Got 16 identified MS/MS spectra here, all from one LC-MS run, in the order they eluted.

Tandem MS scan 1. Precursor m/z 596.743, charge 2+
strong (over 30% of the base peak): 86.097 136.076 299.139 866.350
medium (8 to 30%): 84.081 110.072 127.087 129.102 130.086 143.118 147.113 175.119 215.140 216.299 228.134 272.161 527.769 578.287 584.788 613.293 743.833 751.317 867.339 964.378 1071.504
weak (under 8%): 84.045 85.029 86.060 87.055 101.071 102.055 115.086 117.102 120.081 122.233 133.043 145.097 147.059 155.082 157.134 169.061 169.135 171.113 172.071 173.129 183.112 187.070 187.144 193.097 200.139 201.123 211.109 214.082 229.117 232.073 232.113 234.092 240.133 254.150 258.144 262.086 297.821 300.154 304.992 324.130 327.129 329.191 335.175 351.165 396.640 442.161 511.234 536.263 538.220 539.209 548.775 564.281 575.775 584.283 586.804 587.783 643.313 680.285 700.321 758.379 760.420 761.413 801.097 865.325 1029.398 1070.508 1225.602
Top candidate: YYDAAC[Carbamidomethyl]NGMK
Reliability: very strong
Runners-up: n/a
Chemical formula: C50H73N13O17S2; Calculated mass: 1191.4689 Da; Explained intensity: 31%; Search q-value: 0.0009; Stretches of unproven order: A5-N7, G8-M9
Fragment ions: imm. Y = 136.076; a2 = 299.139; y8 = 866.350; y1-H2O = 129.102; imm. K-NH3 = 84.081; y1 = 147.113; y1-NH3 = 130.086; y7 = 751.317; imm. C(cam) = 133.043; y6 = 680.285; b3 = 442.161; y3 = 335.175; imm. N = 87.055

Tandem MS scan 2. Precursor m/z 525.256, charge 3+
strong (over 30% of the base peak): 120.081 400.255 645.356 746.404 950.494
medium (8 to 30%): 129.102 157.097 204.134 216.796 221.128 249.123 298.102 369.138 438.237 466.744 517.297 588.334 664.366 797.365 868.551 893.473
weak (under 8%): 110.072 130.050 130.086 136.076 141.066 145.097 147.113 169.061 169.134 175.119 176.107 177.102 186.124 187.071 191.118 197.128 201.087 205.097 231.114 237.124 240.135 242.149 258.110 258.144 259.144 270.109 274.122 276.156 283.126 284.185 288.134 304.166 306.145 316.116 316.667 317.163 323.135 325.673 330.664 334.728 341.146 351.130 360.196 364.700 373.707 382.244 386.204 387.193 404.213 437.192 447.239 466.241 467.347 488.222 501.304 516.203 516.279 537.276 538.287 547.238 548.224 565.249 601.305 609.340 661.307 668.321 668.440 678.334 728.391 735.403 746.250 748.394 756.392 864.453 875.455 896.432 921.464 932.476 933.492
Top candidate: QGNHQIVEMAYQR
Reliability: strong
Runners-up: n/a
Chemical formula: C66H104N22O21S; Calculated mass: 1572.7467 Da; Explained intensity: 11%; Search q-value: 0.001; Stretches of unproven order: Q1-H4, Y11-Q12
Fragment ions: y6 = 797.365; y5 = 668.321; y4 = 537.276; b6-NH3 = 661.307; imm. Y = 136.076; y3 = 466.241; b5-NH3 = 548.224; y1 = 175.119; b2-NH3 = 169.061; b5-H2O 2+ = 274.122; y7 = 896.432; imm. H = 110.072; b6-H2O 2+ = 330.664; b6 = 678.334; b5 2+ = 283.126; b5 = 565.249; b4 = 437.192; b5-H2O = 547.238
Probably mixed in: VGFTGSTPVGK, charge 2, m/z 525.28; its peaks: y1 = 147.113; b2 = 157.097; y2 = 204.134; b3 = 304.166; y4 = 400.255; y5 = 501.304; y6 = 588.334; y7 = 645.356; y8 = 746.404; y9 = 893.473; y10 = 950.494

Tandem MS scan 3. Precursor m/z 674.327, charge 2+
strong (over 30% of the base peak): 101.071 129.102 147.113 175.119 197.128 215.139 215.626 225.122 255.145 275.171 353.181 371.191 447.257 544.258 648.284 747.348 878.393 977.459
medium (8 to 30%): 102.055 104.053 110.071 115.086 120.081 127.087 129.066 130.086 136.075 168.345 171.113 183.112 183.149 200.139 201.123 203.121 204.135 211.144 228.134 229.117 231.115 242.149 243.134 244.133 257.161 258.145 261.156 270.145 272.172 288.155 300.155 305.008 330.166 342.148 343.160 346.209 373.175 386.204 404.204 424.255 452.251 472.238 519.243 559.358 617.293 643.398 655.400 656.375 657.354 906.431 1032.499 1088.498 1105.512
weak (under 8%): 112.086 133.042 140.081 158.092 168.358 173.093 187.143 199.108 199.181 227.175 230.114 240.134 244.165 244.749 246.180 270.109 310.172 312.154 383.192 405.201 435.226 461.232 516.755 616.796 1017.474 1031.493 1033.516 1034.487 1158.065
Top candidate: ELQVMVEDEQK
Reliability: very strong
Runners-up: n/a
Chemical formula: C56H94N14O22S; Calculated mass: 1346.6388 Da; Explained intensity: 55%; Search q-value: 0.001; Stretches of unproven order: E1-L2, D8-E9
Fragment ions: b3-H2O = 353.181; y7 = 878.393; imm. Q = 101.071; a2 = 215.139; y8 = 977.459; y1-H2O = 129.102; y6 = 747.348; y2 = 275.171; y5 = 648.284; b3 = 371.191; y9-H2O 2+ = 544.258; y1 = 147.113; b2-H2O = 225.122; y4 = 519.243; y2-NH3 = 258.145; LQ internal = 242.149; b4-H2O = 452.251; VE-CO internal = 201.123; VE internal = 229.117; QV-CO internal = 200.139; b2 = 243.134; y1-NH3 = 130.086; a1 = 102.055; imm. M = 104.053; QV internal = 228.134; y2-H2O = 257.161; y9-NH3 = 1088.498; y3-H2O = 386.204; y9 = 1105.512; VM internal = 231.115; VM-CO internal = 203.121

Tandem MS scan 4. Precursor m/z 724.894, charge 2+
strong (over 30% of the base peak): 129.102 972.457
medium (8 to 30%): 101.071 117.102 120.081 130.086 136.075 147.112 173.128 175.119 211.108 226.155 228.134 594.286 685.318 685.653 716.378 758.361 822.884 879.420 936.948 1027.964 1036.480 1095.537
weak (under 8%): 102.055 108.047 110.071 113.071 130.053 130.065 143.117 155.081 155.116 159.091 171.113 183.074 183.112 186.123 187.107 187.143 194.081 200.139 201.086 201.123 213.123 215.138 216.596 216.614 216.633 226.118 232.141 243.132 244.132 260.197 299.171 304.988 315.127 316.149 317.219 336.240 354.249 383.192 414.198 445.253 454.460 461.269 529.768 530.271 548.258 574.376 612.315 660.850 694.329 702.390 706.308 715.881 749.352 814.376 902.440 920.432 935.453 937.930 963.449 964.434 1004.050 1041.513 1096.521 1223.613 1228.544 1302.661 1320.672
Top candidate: KPKPEEFFEGLK
Reliability: very strong
Runners-up: n/a
Chemical formula: C69H105N15O19; Calculated mass: 1447.7711 Da; Explained intensity: 23%; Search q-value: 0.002; Stretches of unproven order: P4-E9
Fragment ions: y1-H2O = 129.102; y9 = 1095.537; b2 = 226.155; precursor-NH3 2+ = 716.378; y1 = 147.112; imm. F = 120.081; y1-NH3 = 130.086; y11 = 1320.672; y3 = 317.219; precursor-H2O 2+ = 715.881; imm. E = 102.055; y10 2+ = 612.315; b11 = 1302.661; b3-H2O = 336.240; b3 = 354.249; y11 2+ = 660.850; y10 = 1223.613; y2 = 260.197

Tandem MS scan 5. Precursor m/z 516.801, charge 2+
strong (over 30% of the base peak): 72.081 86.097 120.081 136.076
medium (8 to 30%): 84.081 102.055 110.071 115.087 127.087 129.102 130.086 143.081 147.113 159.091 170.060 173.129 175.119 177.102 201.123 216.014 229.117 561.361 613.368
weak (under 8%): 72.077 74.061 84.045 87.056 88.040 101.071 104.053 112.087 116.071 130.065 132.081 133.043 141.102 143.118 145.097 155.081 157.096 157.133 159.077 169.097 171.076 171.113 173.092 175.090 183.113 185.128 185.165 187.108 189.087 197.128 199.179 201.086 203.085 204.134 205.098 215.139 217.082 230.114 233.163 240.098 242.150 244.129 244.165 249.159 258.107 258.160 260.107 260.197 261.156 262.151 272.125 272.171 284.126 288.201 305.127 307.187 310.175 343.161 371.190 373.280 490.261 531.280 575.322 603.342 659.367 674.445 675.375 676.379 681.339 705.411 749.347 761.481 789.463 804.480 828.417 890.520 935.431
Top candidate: AAESISTILK
Reliability: very strong
Runners-up: n/a
Chemical formula: C45H81N11O16; Calculated mass: 1031.5863 Da; Explained intensity: 36%; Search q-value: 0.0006; Stretches of unproven order: S6-T7
Fragment ions: imm. L/I = 86.097; y1-H2O = 129.102; a2 = 115.087; y1 = 147.113; b2 = 143.081; imm. K-NH3 = 84.081; imm. E = 102.055; y1-NH3 = 130.086; y5 = 561.361; y7 = 761.481; imm. E-H2O = 84.045; y2 = 260.197; y8 = 890.520; imm. T = 74.061; b3 = 272.125; y6 = 674.445; a3 = 244.129; y3 = 373.280

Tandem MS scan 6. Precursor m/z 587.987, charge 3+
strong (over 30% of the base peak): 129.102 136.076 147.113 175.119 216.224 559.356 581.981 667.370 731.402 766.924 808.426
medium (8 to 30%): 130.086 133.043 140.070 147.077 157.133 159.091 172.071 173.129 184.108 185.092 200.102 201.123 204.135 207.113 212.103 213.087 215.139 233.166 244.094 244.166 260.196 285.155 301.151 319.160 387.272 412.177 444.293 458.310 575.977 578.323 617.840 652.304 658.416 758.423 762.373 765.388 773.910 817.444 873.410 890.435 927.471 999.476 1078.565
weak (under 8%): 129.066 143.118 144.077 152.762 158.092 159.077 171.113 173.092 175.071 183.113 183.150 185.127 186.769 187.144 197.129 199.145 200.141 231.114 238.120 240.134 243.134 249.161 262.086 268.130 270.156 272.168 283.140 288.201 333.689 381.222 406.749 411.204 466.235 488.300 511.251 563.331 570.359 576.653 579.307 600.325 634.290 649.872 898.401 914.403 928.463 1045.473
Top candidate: QTAQVRPYC[Carbamidomethyl]VTAVLR
Reliability: very strong
Runners-up: n/a
Chemical formula: C76H128N24O22S; Calculated mass: 1760.9356 Da; Explained intensity: 47%; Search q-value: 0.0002; Stretches of unproven order: P7-C9
Fragment ions: precursor-H2O 3+ = 581.981; y13 2+ = 766.924; y1 = 175.119; y5 = 559.356; y11 2+ = 667.370; imm. Y = 136.076; y12 2+ = 731.402; y10 2+ = 617.840; y9 = 1078.565; y14 2+ = 817.444; y6 = 658.416; y4 = 458.310; VT internal = 201.123; b8-NH3 = 927.471; b3 = 301.151; b4-NH3 = 412.177; b2-H2O = 212.103; imm. C(cam) = 133.043; b2-NH3 = 213.087; AQ internal = 200.102; VT-CO internal = 173.129; y3 = 387.272; y1-NH3 = 158.092; b3-H2O = 283.140; b6-H2O 2+ = 333.689; TA internal = 173.092; AV internal = 171.113; AV-CO internal = 143.118; b5-NH3 = 511.251; b4-H2O = 411.204; y2 = 288.201; VT-H2O internal = 183.113

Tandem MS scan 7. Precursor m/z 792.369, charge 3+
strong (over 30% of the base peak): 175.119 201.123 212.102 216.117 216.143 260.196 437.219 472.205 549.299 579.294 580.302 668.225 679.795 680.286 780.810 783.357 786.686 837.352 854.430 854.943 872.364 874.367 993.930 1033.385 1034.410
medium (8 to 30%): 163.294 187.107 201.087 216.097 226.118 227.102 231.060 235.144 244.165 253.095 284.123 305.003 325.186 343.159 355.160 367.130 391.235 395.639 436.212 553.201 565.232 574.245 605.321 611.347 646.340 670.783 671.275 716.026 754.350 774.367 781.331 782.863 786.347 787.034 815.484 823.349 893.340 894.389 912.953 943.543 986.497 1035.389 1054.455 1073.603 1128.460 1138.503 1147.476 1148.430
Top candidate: DDANHDPQWSHEQIIEAELK
Reliability: very strong
Runners-up: n/a
Chemical formula: C102H151N29O37; Calculated mass: 2374.0826 Da; Explained intensity: 21%; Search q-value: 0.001; Stretches of unproven order: A3-H5, P7-Q8, W9-S10, H11-E12, I15-A17, L19-K20
Fragment ions: y14 2+ = 854.430; y2 = 260.196; b6 = 668.225; b17 2+ = 993.930; precursor-NH3 3+ = 786.686; b13 2+ = 780.810; b14 2+ = 837.352; b2 = 231.060; b8 = 893.340; b5 = 553.201; y7 = 815.484; y8 = 943.543; b10-H2O = 1148.430; y10 2+ = 605.321

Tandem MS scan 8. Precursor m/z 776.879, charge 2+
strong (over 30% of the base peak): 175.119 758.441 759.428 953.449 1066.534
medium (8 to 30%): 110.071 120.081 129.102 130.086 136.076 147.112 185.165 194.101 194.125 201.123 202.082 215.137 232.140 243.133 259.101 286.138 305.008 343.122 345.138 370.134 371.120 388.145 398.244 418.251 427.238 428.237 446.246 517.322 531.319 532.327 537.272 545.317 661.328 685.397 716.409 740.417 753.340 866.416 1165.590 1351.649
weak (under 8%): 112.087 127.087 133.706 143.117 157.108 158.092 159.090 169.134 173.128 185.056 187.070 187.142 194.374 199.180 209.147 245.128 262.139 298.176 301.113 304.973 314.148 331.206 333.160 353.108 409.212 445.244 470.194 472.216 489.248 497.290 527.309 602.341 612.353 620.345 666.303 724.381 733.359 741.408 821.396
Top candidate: SNGEVLSISEQFDK
Reliability: very strong
Runners-up: n/a
Chemical formula: C66H105N17O26; Calculated mass: 1551.7417 Da; Explained intensity: 33%; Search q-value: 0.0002; Stretches of unproven order: none
Fragment ions: y8 = 953.449; y9 = 1066.534; y6 = 753.340; y1-H2O = 129.102; y10 = 1165.590; b2 = 202.082; imm. F = 120.081; b4-NH3 = 371.120; y1 = 147.112; b4 = 388.145; y7 = 866.416; b3 = 259.101; y1-NH3 = 130.086; y4 = 537.272; y12 = 1351.649; GEV internal = 286.138; b4-H2O = 370.134; SEQ internal = 345.138; b5-NH3 = 470.194; b2-NH3 = 185.056; y3 = 409.212; NGE internal = 301.113; y5 = 666.303; y13 2+ = 733.359; y2 = 262.139

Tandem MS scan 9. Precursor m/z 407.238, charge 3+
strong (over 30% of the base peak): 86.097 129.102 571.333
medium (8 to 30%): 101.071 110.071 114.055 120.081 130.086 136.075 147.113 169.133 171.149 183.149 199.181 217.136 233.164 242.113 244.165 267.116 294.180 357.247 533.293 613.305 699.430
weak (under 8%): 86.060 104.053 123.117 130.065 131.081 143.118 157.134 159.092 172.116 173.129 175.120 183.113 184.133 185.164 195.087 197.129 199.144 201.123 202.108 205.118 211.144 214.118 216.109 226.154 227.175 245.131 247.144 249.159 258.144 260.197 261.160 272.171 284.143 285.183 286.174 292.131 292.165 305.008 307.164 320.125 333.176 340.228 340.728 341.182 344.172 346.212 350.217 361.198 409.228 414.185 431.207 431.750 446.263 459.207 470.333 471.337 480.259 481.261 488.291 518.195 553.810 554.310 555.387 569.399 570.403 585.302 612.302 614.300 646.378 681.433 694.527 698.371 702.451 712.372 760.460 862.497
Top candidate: IMLYKPIWR
Reliability: very strong
Runners-up: n/a
Chemical formula: C60H94N14O11S; Calculated mass: 1218.6947 Da; Explained intensity: 32%; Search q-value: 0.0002; Stretches of unproven order: P6-I7
Fragment ions: imm. L/I = 86.097; y4 = 571.333; a2 = 217.136; imm. Y = 136.075; y5 = 699.430; y1 = 175.120; y6 = 862.497; b2 = 245.131; imm. M = 104.053; imm. W = 159.092; y4-NH3 = 554.310; y4 2+ = 286.174; y8 2+ = 553.810; y5 2+ = 350.217; y7 2+ = 488.291; y2-NH3 = 344.172; y6 2+ = 431.750; y2 = 361.198

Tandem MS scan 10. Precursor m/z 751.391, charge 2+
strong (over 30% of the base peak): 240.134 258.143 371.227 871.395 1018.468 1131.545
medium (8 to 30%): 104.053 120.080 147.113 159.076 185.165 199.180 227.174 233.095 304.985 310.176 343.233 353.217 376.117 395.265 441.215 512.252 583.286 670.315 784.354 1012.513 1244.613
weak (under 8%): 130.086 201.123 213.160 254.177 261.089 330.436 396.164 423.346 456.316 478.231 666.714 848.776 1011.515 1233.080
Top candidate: ASVLLFSNSAAMYK
Reliability: very strong
Runners-up: n/a
Chemical formula: C68H108N16O20S; Calculated mass: 1500.7647 Da; Explained intensity: 80%; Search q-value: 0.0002; Stretches of unproven order: A1-S2
Fragment ions: b3-H2O = 240.134; y9 = 1018.468; y10 = 1131.545; b3 = 258.143; b4 = 371.227; y8 = 871.395; y3 = 441.215; y11 = 1244.613; y4 = 512.252; a4 = 343.233; y2 = 310.176; LL-CO internal = 199.180; y1 = 147.113; y6 = 670.315; LL internal = 227.174; y7 = 784.354; imm. F = 120.080; VL-CO internal = 185.165; imm. M = 104.053; y5 = 583.286; b2 = 159.076; b4-H2O = 353.217; y1-NH3 = 130.086; VL internal = 213.160

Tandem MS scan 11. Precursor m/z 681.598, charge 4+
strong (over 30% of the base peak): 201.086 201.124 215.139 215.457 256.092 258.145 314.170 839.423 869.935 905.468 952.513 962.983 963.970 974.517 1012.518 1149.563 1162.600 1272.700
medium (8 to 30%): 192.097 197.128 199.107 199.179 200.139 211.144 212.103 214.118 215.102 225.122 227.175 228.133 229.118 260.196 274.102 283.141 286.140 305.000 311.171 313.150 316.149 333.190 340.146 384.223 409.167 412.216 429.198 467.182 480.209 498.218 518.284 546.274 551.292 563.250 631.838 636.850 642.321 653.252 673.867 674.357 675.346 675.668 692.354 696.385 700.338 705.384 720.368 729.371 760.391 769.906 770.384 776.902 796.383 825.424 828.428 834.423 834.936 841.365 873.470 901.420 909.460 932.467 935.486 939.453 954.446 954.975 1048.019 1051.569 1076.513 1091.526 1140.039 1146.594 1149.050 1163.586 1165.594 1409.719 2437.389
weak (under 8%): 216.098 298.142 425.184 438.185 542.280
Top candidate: IAELDSAVDAAEEHPDLTSLKEELK
Reliability: very strong
Runners-up: n/a
Chemical formula: C117H191N29O45; Calculated mass: 2722.3549 Da; Explained intensity: 38%; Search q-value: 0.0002; Stretches of unproven order: I1-E3, P15-T18, S19-K21, L24-K25
Fragment ions: y17 2+ = 962.983; y18 2+ = 1012.518; y11 = 1272.700; y16 2+ = 905.468; b3 = 314.170; DSA-H2O internal = 256.092; SAV internal = 258.145; y15 2+ = 869.935; y20 2+ = 1091.526; y19 2+ = 1048.019; DSA internal = 274.102; y21 2+ = 1149.050; y12 2+ = 705.384; b18 2+ = 939.453; y13 2+ = 769.906; AELD internal = 429.198; LDS internal = 316.149; y14-H2O 2+ = 825.424; y14 2+ = 834.423; y12-H2O 2+ = 696.385; y18 3+ = 675.346; y2 = 260.196; y21-H2O 2+ = 1140.039; y11 2+ = 636.850; y17 3+ = 642.321; AVD internal = 286.140; b7 = 700.338; y4 = 518.284; LDS-H2O internal = 298.142; b5 = 542.280

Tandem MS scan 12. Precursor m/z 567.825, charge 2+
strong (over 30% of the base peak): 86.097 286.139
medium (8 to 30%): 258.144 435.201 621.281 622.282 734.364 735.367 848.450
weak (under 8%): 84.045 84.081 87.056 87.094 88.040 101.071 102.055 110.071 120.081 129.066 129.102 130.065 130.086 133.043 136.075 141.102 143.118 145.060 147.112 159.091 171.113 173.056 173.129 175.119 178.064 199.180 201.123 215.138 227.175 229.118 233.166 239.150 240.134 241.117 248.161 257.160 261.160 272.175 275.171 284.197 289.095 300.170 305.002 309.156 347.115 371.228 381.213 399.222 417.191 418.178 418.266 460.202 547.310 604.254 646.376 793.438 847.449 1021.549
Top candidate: LDLFVEGITK
Reliability: very strong
Runners-up: n/a
Chemical formula: C53H87N11O16; Calculated mass: 1133.6332 Da; Explained intensity: 37%; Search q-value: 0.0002; Stretches of unproven order: G7-I8
Fragment ions: imm. L/I = 86.097; imm. F = 120.081; y1-H2O = 129.102; y1 = 147.112; b2 = 229.118; y7 = 793.438; y6 = 646.376; imm. K-NH3 = 84.081; a2 = 201.123; y2 = 248.161; y1-NH3 = 130.086; y5 = 547.310; imm. E-H2O = 84.045; imm. D = 88.040; y4 = 418.266; y9 = 1021.549; imm. E = 102.055
Probably mixed in: DGLLLWC[Carbamidomethyl]QK, charge 2, m/z 566.80; its peaks: b2 = 173.056; y2 = 275.171; b3 = 286.139; b4 = 399.222; y3 = 435.201; y4 = 621.281; y5 = 734.364; y6 = 847.449

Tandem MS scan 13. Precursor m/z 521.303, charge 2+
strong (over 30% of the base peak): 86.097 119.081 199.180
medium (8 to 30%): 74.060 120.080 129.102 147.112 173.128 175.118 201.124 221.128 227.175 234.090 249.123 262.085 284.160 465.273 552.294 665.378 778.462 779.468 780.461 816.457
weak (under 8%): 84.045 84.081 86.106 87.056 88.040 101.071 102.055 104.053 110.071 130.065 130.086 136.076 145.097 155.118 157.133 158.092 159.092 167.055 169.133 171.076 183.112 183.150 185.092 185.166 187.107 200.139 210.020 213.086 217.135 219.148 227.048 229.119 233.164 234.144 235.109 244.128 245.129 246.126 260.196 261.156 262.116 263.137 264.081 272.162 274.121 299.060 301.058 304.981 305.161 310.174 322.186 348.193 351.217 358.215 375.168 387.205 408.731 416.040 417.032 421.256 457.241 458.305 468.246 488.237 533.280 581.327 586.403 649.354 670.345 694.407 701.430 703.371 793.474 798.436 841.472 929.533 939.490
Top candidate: TFVILSFSK
Reliability: very strong
Runners-up: n/a
Chemical formula: C51H80N10O13; Calculated mass: 1040.5906 Da; Explained intensity: 29%; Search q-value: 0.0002; Stretches of unproven order: T1-F2, S6-F7
Fragment ions: imm. L/I = 86.097; imm. F = 120.080; a2 = 221.128; a1 = 74.060; y1-H2O = 129.102; b2 = 249.123; y1 = 147.112; imm. K-NH3 = 84.081; y7 = 793.474; y1-NH3 = 130.086; y6 = 694.407; y5 = 581.327; b3 = 348.193; y4 = 468.246; y2 = 234.144
Probably mixed in: TC[Carbamidomethyl]LLMVFR, charge 2, m/z 520.28; its peaks: y1 = 175.118; b2 = 262.085; y2 = 322.186; b3 = 375.168; y3 = 421.256; y4 = 552.294; y5 = 665.378; y6 = 778.462

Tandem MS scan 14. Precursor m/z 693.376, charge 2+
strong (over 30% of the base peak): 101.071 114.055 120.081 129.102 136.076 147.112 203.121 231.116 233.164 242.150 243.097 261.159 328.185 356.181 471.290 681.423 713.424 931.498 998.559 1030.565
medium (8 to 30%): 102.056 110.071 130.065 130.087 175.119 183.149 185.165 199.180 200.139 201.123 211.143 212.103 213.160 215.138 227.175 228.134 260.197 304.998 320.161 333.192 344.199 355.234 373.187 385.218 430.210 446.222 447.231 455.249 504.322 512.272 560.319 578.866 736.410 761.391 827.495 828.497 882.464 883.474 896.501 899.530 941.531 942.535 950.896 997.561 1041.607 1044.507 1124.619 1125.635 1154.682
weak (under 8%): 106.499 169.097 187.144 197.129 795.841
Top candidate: [Acetyl]-AELVGISNLNWK
Reliability: very strong
Runners-up: n/a
Chemical formula: C63H100N16O19; Calculated mass: 1384.7351 Da; Explained intensity: 36%; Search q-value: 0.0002; Stretches of unproven order: S7-N8
Fragment ions: b2 = 243.097; b3 = 356.181; y8 = 931.498; a3 = 328.185; y1 = 147.112; y9 = 1030.565; b1 = 114.055; y1-H2O = 129.102; y6 = 761.391; imm. E = 102.056; b4 = 455.249; y1-NH3 = 130.087; b5 = 512.272; y3 = 447.231; y10-H2O = 1125.635; y2 = 333.192; y4 = 560.319; y3-NH3 = 430.210

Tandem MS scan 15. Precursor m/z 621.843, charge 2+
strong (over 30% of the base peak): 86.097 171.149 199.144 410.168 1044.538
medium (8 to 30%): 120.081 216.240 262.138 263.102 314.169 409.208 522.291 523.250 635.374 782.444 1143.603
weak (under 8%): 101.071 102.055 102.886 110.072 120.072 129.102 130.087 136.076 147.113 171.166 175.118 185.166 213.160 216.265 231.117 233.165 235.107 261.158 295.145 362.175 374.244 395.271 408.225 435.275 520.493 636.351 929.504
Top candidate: VVDFFIIFDK
Reliability: very strong
Runners-up: n/a
Chemical formula: C63H91N11O15; Calculated mass: 1241.6696 Da; Explained intensity: 85%; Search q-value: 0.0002; Stretches of unproven order: none
Fragment ions: a2 = 171.149; y8 = 1044.538; DFF internal = 410.168; imm. L/I = 86.097; b2 = 199.144; y3 = 409.208; y4 = 522.291; DFFI internal = 523.250; imm. F = 120.081; b3 = 314.169; y6 = 782.444; y2 = 262.138; y5 = 635.374; DF internal = 263.102; y9 = 1143.603; y7 = 929.504; y1 = 147.113; y1-H2O = 129.102; FFI internal = 408.225; DF-CO internal = 235.107; FI internal = 261.158; FF internal = 295.145; y1-NH3 = 130.087; FII internal = 374.244; FI-CO internal = 233.165

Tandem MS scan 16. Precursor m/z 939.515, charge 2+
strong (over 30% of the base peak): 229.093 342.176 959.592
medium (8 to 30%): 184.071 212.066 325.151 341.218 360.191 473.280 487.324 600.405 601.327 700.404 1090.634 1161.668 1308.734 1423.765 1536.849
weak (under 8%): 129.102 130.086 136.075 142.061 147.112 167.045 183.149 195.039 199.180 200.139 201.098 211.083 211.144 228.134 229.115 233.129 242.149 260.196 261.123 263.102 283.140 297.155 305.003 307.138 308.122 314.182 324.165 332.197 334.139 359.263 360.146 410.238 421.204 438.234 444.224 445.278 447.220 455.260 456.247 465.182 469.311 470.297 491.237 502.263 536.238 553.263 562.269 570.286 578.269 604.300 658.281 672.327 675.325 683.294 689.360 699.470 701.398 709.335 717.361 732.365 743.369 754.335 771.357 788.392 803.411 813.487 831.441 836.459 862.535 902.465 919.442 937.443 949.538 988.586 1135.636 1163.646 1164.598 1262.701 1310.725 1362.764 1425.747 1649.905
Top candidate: NNILDFAMPYVIQVLK
Reliability: very strong
Runners-up: n/a
Chemical formula: C88H140N20O23S; Calculated mass: 1877.0121 Da; Explained intensity: 76%; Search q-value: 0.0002; Stretches of unproven order: none
Fragment ions: b2 = 229.093; b3 = 342.176; y8 = 959.592; y9 = 1090.634; y12 = 1423.765; b2-NH3 = 212.066; y13 = 1536.849; y10 = 1161.668; PYV internal = 360.191; y11 = 1308.734; PYVIQV internal = 700.404; y4 = 487.324; y5 = 600.405; b3-NH3 = 325.151; NIL internal = 341.218; a3 = 314.182; PY internal = 261.123; b7 = 788.392; b5 = 570.286; a2 = 201.098; b7-NH3 = 771.357; b5-NH3 = 553.263; y6 = 699.470; NI-CO internal = 200.139; y2 = 260.196; b4 = 455.260; NI internal = 228.134; DFA internal = 334.139; y3 = 359.263; b3-H2O = 324.165; y4-NH3 = 470.297; y1 = 147.112; IQ internal = 242.149; b8 = 919.442; LDFA internal = 447.220; b4-NH3 = 438.234; b2-H2O = 211.083; imm. Y = 136.075; b6 = 717.361; y4-H2O = 469.311; PY-CO internal = 233.129; DFAM internal = 465.182; y7 = 862.535; NILD internal = 456.247; DF internal = 263.102; y1-NH3 = 130.086; a6 = 689.360; y1-H2O = 129.102

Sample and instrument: Protein digestion was performed with trypsin. Instrument used: Q Exactive HF-X. Fragmentation used: HCD.